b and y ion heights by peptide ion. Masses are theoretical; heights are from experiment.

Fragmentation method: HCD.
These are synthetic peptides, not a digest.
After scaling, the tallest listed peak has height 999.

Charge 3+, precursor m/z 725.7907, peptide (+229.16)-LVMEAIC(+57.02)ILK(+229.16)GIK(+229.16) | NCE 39
* x=343.254 y=999 b1
* x=376.276 y=809 y1
* x=442.323 y=719 b2
* x=452.323 y=290 y4 2+
* x=489.360 y=170 y2
* x=508.865 y=300 y5 2+
* x=546.381 y=889 y3
* x=565.407 y=160 y6 2+
* x=573.363 y=270 b3
* x=645.423 y=370 y7 2+
* x=701.965 y=200 y8 2+
* x=702.406 y=410 b4
* x=737.483 y=320 y9 2+
* x=773.443 y=509 b5
* x=802.005 y=230 y10 2+
* x=815.495 y=430 b10 2+
* x=844.006 y=180 b11 2+
* x=867.525 y=390 y11 2+
* x=886.527 y=350 b6
* x=900.548 y=180 b12 2+
* x=903.639 y=260 y4
* x=917.059 y=400 y12 2+
* x=1016.723 y=180 y5
* x=1046.558 y=180 b7
* x=1129.807 y=50 y6
* x=1159.642 y=90 b8
* x=1272.726 y=60 b9
* x=1289.838 y=100 y7

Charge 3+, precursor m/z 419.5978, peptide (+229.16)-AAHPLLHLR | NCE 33
* x=175.119 y=200 y1
* x=213.135 y=50 y3 2+
* x=255.155 y=160 b3 2+
* x=269.677 y=40 y4 2+
* x=288.203 y=90 y2
* x=301.207 y=240 b1
* x=303.682 y=60 b4 2+
* x=326.219 y=50 y5 2+
* x=360.224 y=70 b5 2+
* x=372.244 y=999 b2
* x=374.745 y=310 y6 2+
* x=416.766 y=20 b6 2+
* x=425.262 y=350 y3
* x=443.275 y=10 y7 2+
* x=509.303 y=799 b3
* x=538.346 y=769 y4
* x=651.430 y=390 y5
* x=719.440 y=10 b5
* x=748.483 y=290 y6
* x=832.524 y=20 b6

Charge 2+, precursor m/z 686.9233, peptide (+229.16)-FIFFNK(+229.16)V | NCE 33
* x=377.239 y=749 b1
* x=475.344 y=140 y2
* x=490.323 y=539 b2
* x=589.387 y=220 y3
* x=628.384 y=440 b6 2+
* x=637.391 y=999 b3
* x=736.456 y=330 y4
* x=784.460 y=130 b4
* x=883.524 y=639 y5
* x=898.502 y=90 b5
* x=996.608 y=460 y6